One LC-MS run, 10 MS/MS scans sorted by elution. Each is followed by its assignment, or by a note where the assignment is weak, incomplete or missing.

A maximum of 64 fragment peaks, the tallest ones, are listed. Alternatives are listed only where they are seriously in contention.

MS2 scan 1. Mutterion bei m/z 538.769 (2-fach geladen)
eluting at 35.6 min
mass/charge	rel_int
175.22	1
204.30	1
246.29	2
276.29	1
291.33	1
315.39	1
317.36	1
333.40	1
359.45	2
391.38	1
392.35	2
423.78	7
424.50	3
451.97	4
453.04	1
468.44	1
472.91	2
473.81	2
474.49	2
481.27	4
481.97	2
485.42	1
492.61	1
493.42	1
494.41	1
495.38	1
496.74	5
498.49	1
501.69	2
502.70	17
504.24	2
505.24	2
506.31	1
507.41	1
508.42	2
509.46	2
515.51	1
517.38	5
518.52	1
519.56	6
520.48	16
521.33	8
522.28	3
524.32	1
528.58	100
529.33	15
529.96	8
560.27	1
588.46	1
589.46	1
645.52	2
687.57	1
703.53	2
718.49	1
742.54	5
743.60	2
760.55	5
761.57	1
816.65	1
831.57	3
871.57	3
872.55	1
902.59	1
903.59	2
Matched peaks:
y9^2: 451.97
y5: 517.38
y5 iso1: 518.52
parent-H2O^2: 529.33
y7-H2O: 742.54
y7-H2O iso1: 743.60
y7: 760.55
y7 iso1: 761.57
Match: SSAAGE(+57.02)GTLAR, probability 40%; else something unlisted, probability 60%
Precursor neutral mass: 1075.523 Da

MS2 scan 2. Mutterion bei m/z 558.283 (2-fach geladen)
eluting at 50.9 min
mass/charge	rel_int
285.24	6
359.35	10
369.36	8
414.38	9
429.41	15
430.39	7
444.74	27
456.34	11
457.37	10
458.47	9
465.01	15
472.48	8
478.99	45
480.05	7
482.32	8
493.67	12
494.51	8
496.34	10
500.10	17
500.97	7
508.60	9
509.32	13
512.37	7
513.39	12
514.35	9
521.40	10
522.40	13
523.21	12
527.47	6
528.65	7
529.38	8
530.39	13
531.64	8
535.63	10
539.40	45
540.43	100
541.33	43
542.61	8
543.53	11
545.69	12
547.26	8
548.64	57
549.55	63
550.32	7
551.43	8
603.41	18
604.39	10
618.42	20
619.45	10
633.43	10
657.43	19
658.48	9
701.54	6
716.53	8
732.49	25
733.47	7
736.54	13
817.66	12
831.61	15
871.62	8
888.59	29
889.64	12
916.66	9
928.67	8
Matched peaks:
b3: 285.24
y2: 369.36
y3: 456.34
b5-NH3: 496.34
b5: 513.39
parent-H2O^2: 549.55
y4: 603.41
y5: 732.49
y5 iso1: 733.47
y6: 831.61
y7: 888.59
y7 iso1: 889.64
Match: VQGVEFSH(+57.02)R, probability 70%; else something unlisted, probability 30%
Precursor neutral mass: 1114.551 Da

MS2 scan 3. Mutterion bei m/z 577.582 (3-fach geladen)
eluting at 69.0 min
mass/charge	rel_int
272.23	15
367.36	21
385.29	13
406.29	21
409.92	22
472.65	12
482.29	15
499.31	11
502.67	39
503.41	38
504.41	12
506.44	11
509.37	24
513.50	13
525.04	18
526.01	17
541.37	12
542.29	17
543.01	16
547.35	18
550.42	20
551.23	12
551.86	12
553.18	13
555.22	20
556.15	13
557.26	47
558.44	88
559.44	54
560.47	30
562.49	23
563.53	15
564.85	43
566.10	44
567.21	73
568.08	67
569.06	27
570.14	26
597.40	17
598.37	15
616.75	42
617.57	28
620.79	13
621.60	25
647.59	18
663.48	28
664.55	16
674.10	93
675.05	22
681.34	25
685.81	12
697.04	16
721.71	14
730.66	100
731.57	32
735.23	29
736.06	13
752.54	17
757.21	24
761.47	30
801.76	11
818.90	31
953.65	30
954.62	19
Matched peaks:
b2: 272.23
b3: 385.29
y3: 406.29
b4: 499.31
y8^2: 502.67
y9^2: 567.21
y10^2: 616.75
b11^2: 663.48
y11^2: 674.10
y5: 681.34
y12^2: 730.66
Match: C(+39.99)KLNVEGEHC(+57.02)DVC(+57.02)K, probability 75%; else something unlisted, probability 25%
Precursor neutral mass: 1729.724 Da

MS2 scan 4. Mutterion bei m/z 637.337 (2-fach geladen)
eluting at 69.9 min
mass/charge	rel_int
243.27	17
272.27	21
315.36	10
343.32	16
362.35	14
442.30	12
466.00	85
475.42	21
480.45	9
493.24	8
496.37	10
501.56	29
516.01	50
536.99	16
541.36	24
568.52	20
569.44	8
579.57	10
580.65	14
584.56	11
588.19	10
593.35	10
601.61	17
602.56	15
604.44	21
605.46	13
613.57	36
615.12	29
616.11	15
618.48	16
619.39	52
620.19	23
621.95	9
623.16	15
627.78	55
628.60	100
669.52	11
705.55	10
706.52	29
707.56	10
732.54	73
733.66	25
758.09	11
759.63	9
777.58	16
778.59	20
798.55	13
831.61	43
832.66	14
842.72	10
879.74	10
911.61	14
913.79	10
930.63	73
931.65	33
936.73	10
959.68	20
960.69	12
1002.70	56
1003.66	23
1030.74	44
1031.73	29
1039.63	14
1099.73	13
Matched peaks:
b2: 243.27
y3: 362.35
b4: 442.30
y4: 475.42
y8^2: 480.45
y9^2: 516.01
b5: 541.36
y10^2: 580.65
y5: 604.44
parent-H2O^2: 627.78
b6: 669.52
y6: 732.54
y6 iso1: 733.66
b7: 798.55
y7: 831.61
y7 iso1: 832.66
b8: 911.61
y8: 959.68
y8 iso1: 960.69
y9: 1030.74
y9 iso1: 1031.73
b9: 1039.63
Match: LEAQVQELQSK isolated at M+1, probability 90%
PTMs: none; Elemental formula: C54H93N15O20; Calculated monoisotopic mass: 1271.6721 Da; Matched intensity: 37%; From protein: Myosin-11 (MYH11, P35749); Species: Homo sapiens; Precursor neutral mass: 1272.659 Da (M+1 peak)

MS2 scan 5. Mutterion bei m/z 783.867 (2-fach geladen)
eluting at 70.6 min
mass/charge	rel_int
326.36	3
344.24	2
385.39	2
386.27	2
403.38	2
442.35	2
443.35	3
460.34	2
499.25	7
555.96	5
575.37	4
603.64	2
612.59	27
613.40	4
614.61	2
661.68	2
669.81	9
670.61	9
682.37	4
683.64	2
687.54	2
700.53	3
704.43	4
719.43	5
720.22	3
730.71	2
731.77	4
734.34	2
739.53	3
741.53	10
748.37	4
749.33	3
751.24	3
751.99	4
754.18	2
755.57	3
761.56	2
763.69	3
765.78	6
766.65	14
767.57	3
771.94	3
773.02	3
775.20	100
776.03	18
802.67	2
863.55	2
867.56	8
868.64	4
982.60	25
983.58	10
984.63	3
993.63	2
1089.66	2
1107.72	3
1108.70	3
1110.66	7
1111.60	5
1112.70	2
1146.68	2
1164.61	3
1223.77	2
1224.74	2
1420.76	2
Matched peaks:
b3-H2O: 326.36
y3-H2O: 385.39
y3: 403.38
y8^2: 555.96
y4: 575.37
y9^2: 612.59
y10^2: 669.81
b6: 700.53
y5: 704.43
y11^2: 719.43
parent-H2O^2: 775.20
b7: 863.55
y6: 867.56
y6 iso1: 868.64
y7: 982.60
y7 iso1: 983.58
y8: 1110.66
y8 iso1: 1111.60
b9-H2O: 1146.68
b9: 1164.61
y9: 1223.77
y9 iso1: 1224.74
Match: EVDLKDYED(+57.02)QQK, probability 65%; else EVDLKDYE(+57.02)DQQK, probability 10%; else something unlisted, probability 25%
Precursor neutral mass: 1565.719 Da

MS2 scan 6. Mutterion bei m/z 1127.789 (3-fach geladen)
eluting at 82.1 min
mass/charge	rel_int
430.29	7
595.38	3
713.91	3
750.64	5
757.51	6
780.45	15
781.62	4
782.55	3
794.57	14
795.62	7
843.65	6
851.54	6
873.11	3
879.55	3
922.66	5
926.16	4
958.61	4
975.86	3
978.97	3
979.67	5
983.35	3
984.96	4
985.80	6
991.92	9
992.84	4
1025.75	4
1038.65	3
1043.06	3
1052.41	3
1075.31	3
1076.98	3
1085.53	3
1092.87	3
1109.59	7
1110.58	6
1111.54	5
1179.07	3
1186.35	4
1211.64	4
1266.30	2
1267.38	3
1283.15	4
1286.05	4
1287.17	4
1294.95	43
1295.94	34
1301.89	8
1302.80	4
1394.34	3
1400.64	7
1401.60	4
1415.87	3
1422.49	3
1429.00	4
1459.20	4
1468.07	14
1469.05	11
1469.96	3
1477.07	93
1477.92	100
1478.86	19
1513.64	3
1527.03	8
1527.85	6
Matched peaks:
b4: 430.29
y4: 595.38
y12^2: 713.91
y6: 780.45
y6 iso1: 781.62
b8: 794.57
b8 iso1: 795.62
y10: 1211.64
y23^2: 1294.95
b25^2: 1301.89
b27^2: 1394.34
b13: 1400.64
b13 iso1: 1401.60
y27-H2O^2 or y27-NH3^2: 1468.07
y27^2: 1477.07
y13: 1513.64
Match: DSQVPGPIGC(+57.02)NC(+57.02)DPQGSVSSQC(+71.04)DAAGQC(+57.02)QC(+57.02)K, probability 35%; else something unlisted, probability 65%
Precursor neutral mass: 3380.345 Da

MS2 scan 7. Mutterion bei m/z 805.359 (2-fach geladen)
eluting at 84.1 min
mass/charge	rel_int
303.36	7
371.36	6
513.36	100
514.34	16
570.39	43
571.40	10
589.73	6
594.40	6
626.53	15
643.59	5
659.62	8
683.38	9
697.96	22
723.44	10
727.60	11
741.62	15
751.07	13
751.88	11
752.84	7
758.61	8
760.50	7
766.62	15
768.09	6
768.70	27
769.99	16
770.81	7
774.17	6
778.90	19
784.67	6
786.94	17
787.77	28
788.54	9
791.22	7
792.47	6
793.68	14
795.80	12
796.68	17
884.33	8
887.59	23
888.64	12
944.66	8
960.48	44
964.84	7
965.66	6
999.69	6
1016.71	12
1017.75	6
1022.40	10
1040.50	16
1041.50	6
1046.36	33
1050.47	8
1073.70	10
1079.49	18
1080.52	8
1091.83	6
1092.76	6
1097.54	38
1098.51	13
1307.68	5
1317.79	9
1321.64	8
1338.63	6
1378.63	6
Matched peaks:
y3: 303.36
y5: 513.36
y5 iso1: 514.34
b4: 594.40
y6: 626.53
y11^2: 659.62
b5: 723.44
y7: 727.60
parent-H2O^2: 796.68
y8: 887.59
y8 iso1: 888.64
y9-NH3: 999.69
y9: 1016.71
y9 iso1: 1017.75
b8-H2O: 1079.49
b8: 1097.54
b8 iso1: 1098.51
b10: 1307.68
y11: 1317.79
b11: 1378.63
Match: YED(+57.02)EEC(+57.02)TLPIAGR, probability 35%; else YEDE(+57.02)EC(+57.02)TLPIAGR, probability 30%; else something unlisted, probability 35%
Precursor neutral mass: 1608.703 Da

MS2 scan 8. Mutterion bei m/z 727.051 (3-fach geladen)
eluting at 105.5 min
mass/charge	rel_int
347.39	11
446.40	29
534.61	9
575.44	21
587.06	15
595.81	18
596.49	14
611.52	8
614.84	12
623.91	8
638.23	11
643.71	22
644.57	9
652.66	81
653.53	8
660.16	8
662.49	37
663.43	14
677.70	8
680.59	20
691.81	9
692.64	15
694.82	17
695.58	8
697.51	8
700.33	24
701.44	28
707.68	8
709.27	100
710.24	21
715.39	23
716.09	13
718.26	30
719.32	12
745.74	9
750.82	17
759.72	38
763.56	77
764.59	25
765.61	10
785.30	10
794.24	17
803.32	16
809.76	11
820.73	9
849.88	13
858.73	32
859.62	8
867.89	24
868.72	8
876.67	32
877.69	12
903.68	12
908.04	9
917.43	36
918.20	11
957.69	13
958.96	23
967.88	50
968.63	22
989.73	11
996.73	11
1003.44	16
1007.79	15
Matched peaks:
y3: 347.39
y4: 446.40
y5: 575.44
b13^2: 652.66
y6: 662.49
y6 iso1: 663.43
y20-H2O^3: 697.51
b14^2: 709.27
b15^2: 759.72
y7: 763.56
b16^2: 803.32
b17-H2O^2: 858.73
y8: 876.67
y8 iso1: 877.69
b10: 903.68
b18^2: 917.43
b19^2: 967.88
y9: 989.73
b20^2: 1003.44
Match: ASAHAITGPPTE(+57.02)LITSEVTAR, probability 50%; else ASAH(+57.02)AITGPPTELITSEVTAR, probability 15%; else something unlisted, probability 35%
Precursor neutral mass: 2178.131 Da

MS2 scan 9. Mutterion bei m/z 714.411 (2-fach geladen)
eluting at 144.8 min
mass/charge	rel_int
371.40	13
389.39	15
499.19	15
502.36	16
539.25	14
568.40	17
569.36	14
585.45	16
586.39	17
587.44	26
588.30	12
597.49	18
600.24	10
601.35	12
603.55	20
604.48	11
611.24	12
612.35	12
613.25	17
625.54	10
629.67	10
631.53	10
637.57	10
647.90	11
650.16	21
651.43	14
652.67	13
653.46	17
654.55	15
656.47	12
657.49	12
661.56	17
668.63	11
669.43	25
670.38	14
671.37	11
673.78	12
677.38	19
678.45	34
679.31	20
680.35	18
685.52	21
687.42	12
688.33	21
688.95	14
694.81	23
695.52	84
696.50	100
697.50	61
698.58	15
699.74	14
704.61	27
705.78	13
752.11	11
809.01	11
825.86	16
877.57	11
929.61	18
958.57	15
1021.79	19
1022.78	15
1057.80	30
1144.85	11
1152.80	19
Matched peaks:
b4: 371.40
y3: 389.39
b6: 499.19
y4: 502.36
y5-H2O or a7: 585.45
y5: 603.55
y12^2: 629.67
b8-NH3: 695.52
y8: 929.61
y10: 1057.80
y11: 1144.85
b12: 1152.80
Match: (+27.99)-AALSGANVLTLIEK, probability 90%
PTMs: formylation on the N-terminus; Elemental formula: C63H110N16O21; Calculated monoisotopic mass: 1426.8031 Da; Matched intensity: 22%; From protein: Prolow-density lipoprotein receptor-related protein 1 (LRP1, Q07954); Species: Homo sapiens; Precursor neutral mass: 1426.807 Da

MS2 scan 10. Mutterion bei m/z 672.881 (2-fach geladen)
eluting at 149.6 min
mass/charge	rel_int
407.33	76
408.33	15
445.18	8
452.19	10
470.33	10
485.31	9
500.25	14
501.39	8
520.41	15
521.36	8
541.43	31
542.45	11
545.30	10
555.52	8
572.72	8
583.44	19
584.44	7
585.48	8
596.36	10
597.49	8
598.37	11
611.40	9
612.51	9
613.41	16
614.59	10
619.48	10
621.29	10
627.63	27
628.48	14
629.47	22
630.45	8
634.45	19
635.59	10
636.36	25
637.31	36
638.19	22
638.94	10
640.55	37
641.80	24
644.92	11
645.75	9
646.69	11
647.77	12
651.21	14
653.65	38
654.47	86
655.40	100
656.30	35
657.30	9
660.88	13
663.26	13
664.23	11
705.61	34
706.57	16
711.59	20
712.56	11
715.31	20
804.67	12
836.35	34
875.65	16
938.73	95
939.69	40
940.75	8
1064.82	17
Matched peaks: none
Match: unidentified
Precursor neutral mass: 1343.747 Da

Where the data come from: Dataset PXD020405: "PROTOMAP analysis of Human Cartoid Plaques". Taxonomy: Homo sapiens. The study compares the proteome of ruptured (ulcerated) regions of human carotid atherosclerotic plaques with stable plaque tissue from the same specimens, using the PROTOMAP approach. Experimental condition: material: carotid atherosclerotic plaque tissue; clinical group: carotid atherosclerosis; method: SDS-PAGE in-gel tryptic digest, label-free LC-MS/MS; fraction: gel band 1. Proteolysis: trypsin. These are CID spectra. Low-resolution MS/MS; allow 0.5 m/z on fragment masses.